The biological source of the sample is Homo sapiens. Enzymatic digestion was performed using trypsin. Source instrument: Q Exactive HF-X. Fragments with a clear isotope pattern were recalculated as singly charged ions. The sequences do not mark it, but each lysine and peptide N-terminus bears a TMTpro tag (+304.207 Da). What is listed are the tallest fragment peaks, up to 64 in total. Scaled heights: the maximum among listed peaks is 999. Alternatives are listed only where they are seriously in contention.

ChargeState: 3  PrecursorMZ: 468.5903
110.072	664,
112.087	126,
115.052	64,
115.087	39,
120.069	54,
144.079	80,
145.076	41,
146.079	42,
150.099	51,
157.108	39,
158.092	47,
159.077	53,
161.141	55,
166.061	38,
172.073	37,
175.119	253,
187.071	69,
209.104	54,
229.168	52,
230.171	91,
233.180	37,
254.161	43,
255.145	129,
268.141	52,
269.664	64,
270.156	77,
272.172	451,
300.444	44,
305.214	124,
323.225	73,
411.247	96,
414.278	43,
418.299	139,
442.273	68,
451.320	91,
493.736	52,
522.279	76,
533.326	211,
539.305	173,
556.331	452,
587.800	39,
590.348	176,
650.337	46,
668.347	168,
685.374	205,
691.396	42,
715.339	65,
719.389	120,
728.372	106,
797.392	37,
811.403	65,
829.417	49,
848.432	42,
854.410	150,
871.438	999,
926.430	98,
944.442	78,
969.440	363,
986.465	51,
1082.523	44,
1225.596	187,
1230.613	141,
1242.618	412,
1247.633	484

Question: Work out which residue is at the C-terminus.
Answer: That is arginine (R).

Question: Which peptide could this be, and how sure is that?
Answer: LDGEEQRPR
Reliability: 0.99
Could also be: nothing close

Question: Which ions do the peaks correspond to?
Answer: 175.119: y1 | 272.172: y2 | 556.331: y4 | 685.374: y5 | 871.438: y7 | 986.465: y8 | 493.736: y8²⁺ | 418.299: b1 | 533.326: b2 | 590.348: b3 | 719.389: b4 | 848.432: b5 | 157.108: y1-H2O | 158.092: y1-NH3 | 254.161: y2-H2O | 255.145: y2-NH3 | 411.247: y3-NH3 | 539.305: y4-NH3 | 270.156: y4-NH3²⁺ | 668.347: y5-NH3 | 797.392: y6-NH3 | 854.410: y7-NH3 | 969.440: y8-NH3 | 691.396: a4 | 159.077: GE-CO internal | 187.071: GE internal | 112.087: imm. R-NH3 | 305.214: intact tag